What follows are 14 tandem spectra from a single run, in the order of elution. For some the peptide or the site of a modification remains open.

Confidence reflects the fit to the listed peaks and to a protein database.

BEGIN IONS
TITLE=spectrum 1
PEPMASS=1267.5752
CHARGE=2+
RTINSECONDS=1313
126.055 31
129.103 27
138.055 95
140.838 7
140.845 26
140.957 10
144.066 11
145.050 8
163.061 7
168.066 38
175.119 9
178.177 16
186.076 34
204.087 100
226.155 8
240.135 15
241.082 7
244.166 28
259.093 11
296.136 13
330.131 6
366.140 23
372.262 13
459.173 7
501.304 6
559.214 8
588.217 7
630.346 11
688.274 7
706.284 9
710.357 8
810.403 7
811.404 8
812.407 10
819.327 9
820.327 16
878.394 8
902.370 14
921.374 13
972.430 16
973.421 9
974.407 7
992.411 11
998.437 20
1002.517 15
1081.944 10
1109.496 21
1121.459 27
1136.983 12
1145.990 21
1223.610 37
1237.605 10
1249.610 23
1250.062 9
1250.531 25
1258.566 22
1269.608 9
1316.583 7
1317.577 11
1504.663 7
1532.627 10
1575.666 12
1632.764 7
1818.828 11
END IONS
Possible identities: {"DQ[+0.9840]ALKDDDAETGLTDGEEKEEPK": "55%"}
Fragment assignments:
244.17,y2 +PK
630.35,y5 +KEE
1632.76,y15
902.37,b8
973.42,b9 +A
1145.99,b21++
129.10,y1-H2O
226.16,y2-H2O
1136.98,b21-H2O++
1258.57,precursor-H2O++

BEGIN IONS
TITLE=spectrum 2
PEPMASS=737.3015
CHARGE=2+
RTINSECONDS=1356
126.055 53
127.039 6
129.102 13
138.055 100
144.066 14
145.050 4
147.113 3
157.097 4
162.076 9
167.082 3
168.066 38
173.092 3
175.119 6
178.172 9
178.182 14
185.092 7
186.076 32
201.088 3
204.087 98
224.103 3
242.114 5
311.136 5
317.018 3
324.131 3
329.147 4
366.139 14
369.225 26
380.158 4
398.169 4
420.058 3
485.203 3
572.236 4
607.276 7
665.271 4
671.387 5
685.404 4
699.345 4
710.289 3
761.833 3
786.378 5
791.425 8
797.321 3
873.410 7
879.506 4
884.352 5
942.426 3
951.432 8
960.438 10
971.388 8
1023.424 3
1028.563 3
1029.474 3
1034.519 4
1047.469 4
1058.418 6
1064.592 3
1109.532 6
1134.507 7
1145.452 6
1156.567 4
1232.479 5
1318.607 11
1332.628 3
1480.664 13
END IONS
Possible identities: {"SGPSSSSSSSSS[+79.9663]PPR": "75%", "SGPSSSSSSSS[+79.9663]SPPR": "10%", "SGPSSSSSSS[+79.9663]SSPPR": "10%"}
The site of the modification is ambiguous.
Fragment assignments under the best match:
175.12,y1 +R
369.23,y3 +PP
710.29,y6 +SSS[+79.9663]
797.32,y7 +S
884.35,y8 +S
971.39,y9 +S
1058.42,y10 +S
1145.45,y11 +S
1232.48,y12 +S
665.27,y13++ +P
242.11,b3 +SGP
329.15,b4 +S
699.35,y7-H3PO4
786.38,y8-H3PO4
873.41,y9-H3PO4
960.44,y10-H3PO4
1047.47,y11-H3PO4
1134.51,y12-H3PO4
224.10,b3-H2O
311.14,b4-H2O
398.17,b5-H2O
485.20,b6-H2O
572.24,b7-H2O

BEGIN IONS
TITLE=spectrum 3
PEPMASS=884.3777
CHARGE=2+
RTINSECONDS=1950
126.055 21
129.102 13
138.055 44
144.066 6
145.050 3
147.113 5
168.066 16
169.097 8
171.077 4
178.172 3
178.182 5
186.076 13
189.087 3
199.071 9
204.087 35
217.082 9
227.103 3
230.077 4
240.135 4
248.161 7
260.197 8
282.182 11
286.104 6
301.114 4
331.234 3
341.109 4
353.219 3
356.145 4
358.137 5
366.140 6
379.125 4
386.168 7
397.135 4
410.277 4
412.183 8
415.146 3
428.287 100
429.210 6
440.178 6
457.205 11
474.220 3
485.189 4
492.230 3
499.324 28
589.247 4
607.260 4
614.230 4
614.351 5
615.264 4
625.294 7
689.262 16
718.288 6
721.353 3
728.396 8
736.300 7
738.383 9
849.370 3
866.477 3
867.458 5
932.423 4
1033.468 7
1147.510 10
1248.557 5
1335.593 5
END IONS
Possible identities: {"ESSESTNTT[-18.0106]IEDEDTK": "80%", "ESSESTNT[-18.0106]TIEDEDTK": "5%"}
The site of the modification is ambiguous.
Fragment assignments under the best match:
147.11,y1 +K
248.16,y2 +T
492.23,y4 +ED
607.26,y5 +D
736.30,y6 +E
932.42,y8 +T[-18.0106]I
1033.47,y9 +T
1147.51,y10 +N
1248.56,y11 +T
1335.59,y12 +S
217.08,b2 +ES
129.10,y1-H2O
474.22,y4-H2O
589.25,y5-H2O
718.29,y6-H2O
199.07,b2-H2O
286.10,b3-H2O
415.15,b4-H2O
189.09,a2

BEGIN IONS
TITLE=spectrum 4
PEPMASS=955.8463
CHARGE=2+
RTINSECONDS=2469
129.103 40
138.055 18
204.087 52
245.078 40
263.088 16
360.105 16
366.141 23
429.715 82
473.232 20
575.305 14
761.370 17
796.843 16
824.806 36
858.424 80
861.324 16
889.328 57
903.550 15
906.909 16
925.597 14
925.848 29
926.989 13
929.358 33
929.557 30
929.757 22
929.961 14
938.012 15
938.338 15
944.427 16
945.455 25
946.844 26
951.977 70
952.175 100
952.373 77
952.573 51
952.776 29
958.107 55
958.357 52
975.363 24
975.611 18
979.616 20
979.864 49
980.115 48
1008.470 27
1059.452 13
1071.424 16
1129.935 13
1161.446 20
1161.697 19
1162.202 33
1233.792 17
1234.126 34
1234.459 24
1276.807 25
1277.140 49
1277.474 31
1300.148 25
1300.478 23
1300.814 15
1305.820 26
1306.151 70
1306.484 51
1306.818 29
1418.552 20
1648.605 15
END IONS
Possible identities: {"VKLDEDDEDDDEDDED": "85%"}
Share of listed intensity explained: 13%
Bond coverage: 5 of 15
Fragment assignments:
263.09,y2 +ED
944.43,b8
1059.45,b9 +D
1418.55,b12 +DDE
1648.61,b14 +DD
824.81,b14++
889.33,b15++ +E
245.08,y2-H2O
360.11,y3-H2O
946.84,precursor-H2O++

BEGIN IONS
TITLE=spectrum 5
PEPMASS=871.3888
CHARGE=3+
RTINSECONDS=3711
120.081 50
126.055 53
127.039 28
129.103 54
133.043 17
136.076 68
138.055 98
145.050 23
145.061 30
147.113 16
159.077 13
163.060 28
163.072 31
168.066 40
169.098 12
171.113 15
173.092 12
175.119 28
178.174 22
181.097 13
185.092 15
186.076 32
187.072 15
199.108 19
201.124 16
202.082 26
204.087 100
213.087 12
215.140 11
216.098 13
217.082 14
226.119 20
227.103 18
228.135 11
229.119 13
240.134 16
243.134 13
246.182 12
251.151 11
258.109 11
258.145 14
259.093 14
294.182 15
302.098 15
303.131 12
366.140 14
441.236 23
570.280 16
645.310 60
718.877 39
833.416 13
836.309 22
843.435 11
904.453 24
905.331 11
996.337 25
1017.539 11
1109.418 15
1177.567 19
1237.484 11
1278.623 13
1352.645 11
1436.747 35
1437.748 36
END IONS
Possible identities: {"KESESC[+57.0215]DC[+57.0215]LQGFQLTHSLGGGTGSG": "90%"}
Share of listed intensity explained: 18%
Bond coverage: 7 of 24
Fragment assignments:
163.07,y2 +SG
258.15,b2 +KE
173.09,b3++ +S
836.31,b7
996.34,b8 +C[+57.0215]
1109.42,b9 +L
1237.48,b10 +Q
145.06,y2-H2O
202.08,y3-H2O
303.13,y4-H2O
240.13,b2-H2O
120.08,imm F
133.04,imm C(cam)

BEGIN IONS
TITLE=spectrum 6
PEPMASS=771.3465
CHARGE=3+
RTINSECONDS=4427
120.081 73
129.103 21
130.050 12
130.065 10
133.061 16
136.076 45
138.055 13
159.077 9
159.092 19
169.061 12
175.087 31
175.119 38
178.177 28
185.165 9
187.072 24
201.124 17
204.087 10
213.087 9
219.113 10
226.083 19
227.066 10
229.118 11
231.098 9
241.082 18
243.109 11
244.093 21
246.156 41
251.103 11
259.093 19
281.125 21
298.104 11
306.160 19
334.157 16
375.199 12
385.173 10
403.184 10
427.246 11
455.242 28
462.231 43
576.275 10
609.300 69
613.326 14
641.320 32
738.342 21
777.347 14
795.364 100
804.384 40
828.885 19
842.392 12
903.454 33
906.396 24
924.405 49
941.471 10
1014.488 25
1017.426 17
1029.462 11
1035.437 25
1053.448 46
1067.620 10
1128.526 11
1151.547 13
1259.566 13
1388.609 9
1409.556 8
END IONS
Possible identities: {"AFVHWYVGE[-18.0106]GMEEGEFSEAR": "85%"}
Share of listed intensity explained: 67%
Bond coverage: 15 of 19
Fragment assignments:
175.12,y1 +R
246.16,y2 +A
375.20,y3 +E
462.23,y4 +S
609.30,y5 +F
738.34,y6 +E
795.36,y7 +G
924.41,y8 +E
1053.45,y9 +E
1409.56,y13
219.11,b2 +AF
455.24,b4 +VH
641.32,b5 +W
804.38,b6 +Y
903.45,b7 +V
1128.53,b10 +GE[-18.0106]G
1259.57,b11 +M
1388.61,b12 +E
777.35,y7-H2O
906.40,y8-H2O
1035.44,y9-H2O
427.25,a4
613.33,a5
159.08,int EG-CO
169.06,int GE[-18.0106]
187.07,int EG
226.08,int GE[-18.0106]G
231.10,int EE-CO
241.08,int EE-H2O
259.09,int EE
120.08,imm F
136.08,imm Y
159.09,imm W

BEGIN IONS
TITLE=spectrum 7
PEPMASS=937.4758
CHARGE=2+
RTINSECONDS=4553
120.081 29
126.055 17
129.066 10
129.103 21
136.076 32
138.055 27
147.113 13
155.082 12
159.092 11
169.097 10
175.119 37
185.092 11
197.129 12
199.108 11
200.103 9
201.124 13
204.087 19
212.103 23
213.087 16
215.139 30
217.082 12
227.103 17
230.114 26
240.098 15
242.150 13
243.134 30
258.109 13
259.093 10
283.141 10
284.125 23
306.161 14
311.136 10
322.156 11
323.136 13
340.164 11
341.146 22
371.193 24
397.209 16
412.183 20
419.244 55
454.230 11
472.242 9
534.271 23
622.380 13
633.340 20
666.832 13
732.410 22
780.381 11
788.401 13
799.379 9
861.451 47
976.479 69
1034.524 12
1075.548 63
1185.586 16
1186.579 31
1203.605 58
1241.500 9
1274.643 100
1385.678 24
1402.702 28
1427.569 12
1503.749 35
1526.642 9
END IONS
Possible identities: {"LQ[+0.9840]QTQAQVDEVVDIMR": "90%", "LQQ[+0.9840]TQAQVDEVVDIMR": "10%"}
The site of the modification is ambiguous.
Share of listed intensity explained: 59%
Bond coverage: 14 of 15
Fragment assignments under the best match:
175.12,y1 +R
306.16,y2 +M
419.24,y3 +I
534.27,y4 +D
633.34,y5 +V
732.41,y6 +V
861.45,y7 +E
976.48,y8 +D
1075.55,y9 +V
1203.61,y10 +Q
1274.64,y11 +A
1402.70,y12 +Q
1503.75,y13 +T
243.13,b2 +LQ[+0.9840]
371.19,b3 +Q
472.24,b4 +T
1185.59,y10-H2O
1186.58,y10-NH3
1385.68,y12-NH3
454.23,b4-H2O
215.14,a2
200.10,int QA
212.10,int QT-H2O
230.11,int QT
258.11,int Q[+0.9840]Q

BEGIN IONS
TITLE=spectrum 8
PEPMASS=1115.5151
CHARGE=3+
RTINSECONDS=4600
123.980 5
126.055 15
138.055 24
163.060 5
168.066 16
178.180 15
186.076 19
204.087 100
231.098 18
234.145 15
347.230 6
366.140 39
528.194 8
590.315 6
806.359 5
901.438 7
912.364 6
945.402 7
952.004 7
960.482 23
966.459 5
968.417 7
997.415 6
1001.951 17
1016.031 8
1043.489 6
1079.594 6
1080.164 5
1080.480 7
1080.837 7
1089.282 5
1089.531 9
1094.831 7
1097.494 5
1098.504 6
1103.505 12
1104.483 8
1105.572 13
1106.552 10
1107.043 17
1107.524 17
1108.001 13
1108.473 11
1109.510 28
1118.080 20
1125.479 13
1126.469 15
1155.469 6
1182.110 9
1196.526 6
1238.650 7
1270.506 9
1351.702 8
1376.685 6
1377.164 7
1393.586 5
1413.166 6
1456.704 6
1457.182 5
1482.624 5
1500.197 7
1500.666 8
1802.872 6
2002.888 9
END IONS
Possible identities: {"ESESC[+57.0215]DC[+57.0215]LQGFQLTHSLGGGTGSGM[+15.9949]GTLLISK as its M+1 isotope": "45%", "ESESC[+57.0215]DC[+57.0215]LQ[+0.9840]GFQLTHSLGGGTGSGM[+15.9949]GTLLISK": "15%"}
Deamidation and a 13C precursor both add about 1 Da.
Fragment assignments under the best match:
234.15,y2 +SK
347.23,y3 +I
1351.70,y15
952.00,y20++
1016.03,y21++ +Q
1118.08,y23++ +GF
1182.11,y24++ +Q
1238.65,y25++ +L
1109.51,precursor-NH3+++

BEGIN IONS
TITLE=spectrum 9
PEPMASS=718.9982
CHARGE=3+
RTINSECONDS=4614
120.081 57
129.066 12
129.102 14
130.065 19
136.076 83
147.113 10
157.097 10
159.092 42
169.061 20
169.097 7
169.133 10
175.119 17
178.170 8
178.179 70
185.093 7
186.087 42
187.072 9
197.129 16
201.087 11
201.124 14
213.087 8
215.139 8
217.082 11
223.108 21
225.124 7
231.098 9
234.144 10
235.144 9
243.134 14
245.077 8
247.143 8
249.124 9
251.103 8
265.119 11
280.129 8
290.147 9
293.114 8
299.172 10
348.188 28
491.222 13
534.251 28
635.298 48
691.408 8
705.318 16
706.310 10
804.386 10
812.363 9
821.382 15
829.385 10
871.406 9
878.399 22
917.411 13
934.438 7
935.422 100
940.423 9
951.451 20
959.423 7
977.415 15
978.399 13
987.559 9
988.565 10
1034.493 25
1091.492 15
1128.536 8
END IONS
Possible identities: {"GQIEEAGWSYVGGWTGQ[+0.9840]GGSK": "98%"}
Share of listed intensity explained: 55%
Bond coverage: 11 of 20
Fragment assignments:
147.11,y1 +K
234.14,y2 +S
348.19,y4 +GG
534.25,y6 +GQ[+0.9840]
635.30,y7 +T
821.38,y8 +W
878.40,y9 +G
935.42,y10 +G
1034.49,y11 +V
186.09,b2 +GQ
299.17,b3 +I
129.10,y1-H2O
917.41,y10-H2O
169.06,b2-NH3
940.42,b9-H2O
129.07,int AG
157.10,int VG
187.07,int GQ[+0.9840]
201.09,int EA
215.14,int IE-CO
223.11,int SY-CO
225.12,int IE-H2O
243.13,int IE
251.10,int SY
136.08,imm Y
159.09,imm W

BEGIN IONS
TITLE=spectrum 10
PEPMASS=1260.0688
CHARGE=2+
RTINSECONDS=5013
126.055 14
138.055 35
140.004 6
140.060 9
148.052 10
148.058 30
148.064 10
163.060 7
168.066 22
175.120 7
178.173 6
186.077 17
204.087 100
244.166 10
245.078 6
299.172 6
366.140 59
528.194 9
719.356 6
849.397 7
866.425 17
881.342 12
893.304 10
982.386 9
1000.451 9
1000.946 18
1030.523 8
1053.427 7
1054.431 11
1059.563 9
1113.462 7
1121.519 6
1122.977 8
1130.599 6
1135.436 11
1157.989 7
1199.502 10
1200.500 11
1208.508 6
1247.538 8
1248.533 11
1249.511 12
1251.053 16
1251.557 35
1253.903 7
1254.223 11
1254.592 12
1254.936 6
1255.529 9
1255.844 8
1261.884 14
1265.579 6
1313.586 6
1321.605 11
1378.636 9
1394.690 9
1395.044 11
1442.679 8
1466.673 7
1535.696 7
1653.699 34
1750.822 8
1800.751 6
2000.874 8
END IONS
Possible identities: {"INAIC[+57.0215]FFPNGNAFATGSDDATC[+57.0215]R": "90%"}
Share of listed intensity explained: 23%
Bond coverage: 9 of 22
Fragment assignments:
175.12,y1 +R
881.34,y8
982.39,y9 +T
1053.43,y10 +A
1200.50,y11 +F
1653.70,y16
1800.75,y17 +F
1054.43,y19++ +C[+57.0215]F
299.17,b3 +INA
719.36,b6 +IC[+57.0215]F
866.43,b7 +F
1466.67,b13
849.40,b7-NH3
1251.05,precursor-H2O++
1251.56,precursor-NH3++

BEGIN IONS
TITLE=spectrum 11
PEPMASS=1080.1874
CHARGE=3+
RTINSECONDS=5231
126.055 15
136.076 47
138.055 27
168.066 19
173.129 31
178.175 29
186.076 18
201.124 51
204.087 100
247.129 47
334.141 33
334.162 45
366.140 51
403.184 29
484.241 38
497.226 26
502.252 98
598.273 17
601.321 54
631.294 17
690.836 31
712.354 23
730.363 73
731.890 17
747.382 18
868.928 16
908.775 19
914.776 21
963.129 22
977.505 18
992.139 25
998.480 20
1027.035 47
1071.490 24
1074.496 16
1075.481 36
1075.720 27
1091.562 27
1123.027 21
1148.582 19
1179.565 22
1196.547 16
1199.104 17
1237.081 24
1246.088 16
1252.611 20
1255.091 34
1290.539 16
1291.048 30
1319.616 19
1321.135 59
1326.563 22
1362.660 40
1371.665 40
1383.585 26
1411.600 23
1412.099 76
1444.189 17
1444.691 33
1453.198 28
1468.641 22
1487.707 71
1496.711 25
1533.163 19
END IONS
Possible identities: {"VSDTVVEPYNATLSVHQLVENTDETYSID": "90%"}
Share of listed intensity explained: 54%
Bond coverage: 13 of 28
Fragment assignments:
247.13,y2 +ID
334.16,y3 +S
497.23,y4 +Y
598.27,y5 +T
1255.09,y22++
1319.62,y23++ +E
403.18,b4
502.25,b5 +V
601.32,b6 +V
730.36,b7 +E
977.51,b18++
1027.04,b19++ +V
1091.56,b20++ +E
1148.58,b21++ +N
1199.10,b22++ +T
1321.14,b24++ +DE
1371.67,b25++ +T
1453.20,b26++ +Y
1496.71,b27++ +S
1246.09,y22-H2O++
484.24,b5-H2O
712.35,b7-H2O
1362.66,b25-H2O++
1444.19,b26-H2O++
1444.69,b26-NH3++
1487.71,b27-H2O++
173.13,int TV-CO
201.12,int TV
136.08,imm Y

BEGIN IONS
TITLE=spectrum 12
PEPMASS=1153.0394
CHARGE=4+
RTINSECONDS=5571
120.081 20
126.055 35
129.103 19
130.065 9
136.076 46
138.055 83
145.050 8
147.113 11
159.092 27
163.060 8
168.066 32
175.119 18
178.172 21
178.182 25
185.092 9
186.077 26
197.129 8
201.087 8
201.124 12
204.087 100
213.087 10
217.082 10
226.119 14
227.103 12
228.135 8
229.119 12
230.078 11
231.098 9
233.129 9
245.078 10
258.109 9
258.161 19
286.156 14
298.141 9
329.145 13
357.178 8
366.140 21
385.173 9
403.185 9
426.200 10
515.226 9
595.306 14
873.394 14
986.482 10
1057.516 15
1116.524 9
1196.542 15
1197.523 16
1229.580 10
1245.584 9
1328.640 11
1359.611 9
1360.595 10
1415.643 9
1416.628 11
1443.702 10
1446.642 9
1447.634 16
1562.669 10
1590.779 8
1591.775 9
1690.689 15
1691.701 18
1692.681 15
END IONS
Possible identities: {"VSDTVVEPYN[+0.9840]ATLSIHQLVENTDETYC[+57.0215]IDNEALYDIC[+57.0215]FR as its M+1 isotope": "45%", "VSDTVVEPYNATLSIHQLVENTDETYC[+57.0215]IDN[+0.9840]EALYDIC[+57.0215]FR as its M+1 isotope": "5%"}
Fragment assignments under the best match:
175.12,y1 +R
595.31,y4 +IC[+57.0215]F
873.39,y6 +YD
986.48,y7 +L
1057.52,y8 +A
1415.64,y11 +DNE
403.19,b4
1590.78,b15
1328.64,b24++
1197.52,y19-H2O++
385.17,b4-H2O
120.08,imm F
136.08,imm Y
1591.78,b15 13C

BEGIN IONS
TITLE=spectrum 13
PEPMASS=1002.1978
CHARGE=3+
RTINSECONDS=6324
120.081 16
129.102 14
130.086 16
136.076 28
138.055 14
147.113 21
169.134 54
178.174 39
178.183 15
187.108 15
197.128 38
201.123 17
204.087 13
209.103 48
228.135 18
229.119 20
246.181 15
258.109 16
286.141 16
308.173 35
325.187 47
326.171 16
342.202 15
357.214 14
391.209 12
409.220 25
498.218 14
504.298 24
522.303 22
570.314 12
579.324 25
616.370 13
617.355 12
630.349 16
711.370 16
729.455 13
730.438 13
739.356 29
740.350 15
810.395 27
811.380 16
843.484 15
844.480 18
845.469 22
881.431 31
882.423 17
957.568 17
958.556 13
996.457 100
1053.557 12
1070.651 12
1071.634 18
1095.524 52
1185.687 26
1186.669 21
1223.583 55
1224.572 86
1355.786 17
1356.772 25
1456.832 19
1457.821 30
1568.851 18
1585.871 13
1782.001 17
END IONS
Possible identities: {"AHVTLGC[+57.0215]AADVQPVQ[+0.9840]TGLDLLDILQQ[+0.9840]VK": "40%", "AHVTLGC[+57.0215]AADVQPVQTGLDLLDILQ[+0.9840]Q[+0.9840]VK": "30%", "AHVTLGC[+57.0215]AADVQPVQ[+0.9840]TGLDLLDILQ[+0.9840]QVK": "25%"}
The site of the modification is ambiguous.
Fragment assignments under the best match:
147.11,y1 +K
246.18,y2 +V
616.37,y5 +LQQ[+0.9840]
729.46,y6 +I
844.48,y7 +D
957.57,y8 +L
1070.65,y9 +L
1185.69,y10 +D
1355.79,y12 +GL
1456.83,y13 +T
1585.87,y14 +Q[+0.9840]
1782.00,y16 +PV
209.10,b2 +AH
308.17,b3 +V
409.22,b4 +T
522.30,b5 +L
579.32,b6 +G
739.36,b7 +C[+57.0215]
810.40,b8 +A
881.43,b9 +A
996.46,b10 +D
1095.52,b11 +V
1223.58,b12 +Q
129.10,y1-H2O
130.09,y1-NH3
357.21,y3-H2O
1568.85,y14-NH3
1053.56,y19-H2O++
391.21,b4-H2O
504.30,b5-H2O
169.13,int PV-CO
197.13,int PV
201.12,int VT
228.14,int VQ
229.12,int VQ[+0.9840]
258.11,int QQ[+0.9840]
286.14,int ADV
325.19,int VQP
326.17,int PVQ[+0.9840]
342.20,int LDL

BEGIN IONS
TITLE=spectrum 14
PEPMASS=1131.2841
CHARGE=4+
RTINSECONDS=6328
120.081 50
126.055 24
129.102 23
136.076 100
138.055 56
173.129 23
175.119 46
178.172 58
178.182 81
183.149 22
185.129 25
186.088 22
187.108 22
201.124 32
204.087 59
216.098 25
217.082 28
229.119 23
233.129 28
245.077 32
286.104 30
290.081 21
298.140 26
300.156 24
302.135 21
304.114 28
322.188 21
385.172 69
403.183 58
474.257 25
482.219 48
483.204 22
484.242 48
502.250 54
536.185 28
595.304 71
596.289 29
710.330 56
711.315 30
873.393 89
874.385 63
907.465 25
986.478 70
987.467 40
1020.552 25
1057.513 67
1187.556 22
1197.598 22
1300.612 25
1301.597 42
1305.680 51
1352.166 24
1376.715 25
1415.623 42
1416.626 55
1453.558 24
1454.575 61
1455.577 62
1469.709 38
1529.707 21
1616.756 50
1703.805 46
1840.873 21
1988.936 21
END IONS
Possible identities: {"VSDTVVEPYNATLSVHQLVENTDETYSIDN[+0.9840]EALYDIC[+57.0215]FR as its M+1 isotope": "35%", "VSDTVVEPYNATLSVHQLVEN[+0.9840]TDETYSIDNEALYDIC[+57.0215]FR as its M+1 isotope": "25%", "VSDTVVEPYNATLSVHQ[+0.9840]LVENTDETYSIDN[+0.9840]EALYDIC[+57.0215]FR": "5%"}
Fragment assignments under the best match:
175.12,y1 +R
322.19,y2 +F
482.22,y3 +C[+57.0215]
595.30,y4 +I
710.33,y5 +D
873.39,y6 +Y
986.48,y7 +L
1057.51,y8 +A
1301.60,y10 +N[+0.9840]E
1529.71,y12 +ID
187.11,b2 +VS
302.14,b3 +D
403.18,b4 +T
502.25,b5 +V
385.17,b4-H2O
484.24,b5-H2O
474.26,a5
173.13,int TV-CO
185.13,int AL
186.09,int NA
201.12,int TV
216.10,int NT
217.08,int DT
229.12,int VE
245.08,int DE
286.10,int SDT-H2O
304.11,int SDT
120.08,imm F
136.08,imm Y

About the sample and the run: Conditions of this sample: organism: Mus musculus; material: brain; treatment: sialidase. The peptides result from digestion with trypsin. Fragmentation was carried out by HCD, with Orbitrap Fusion Lumos as the instrument.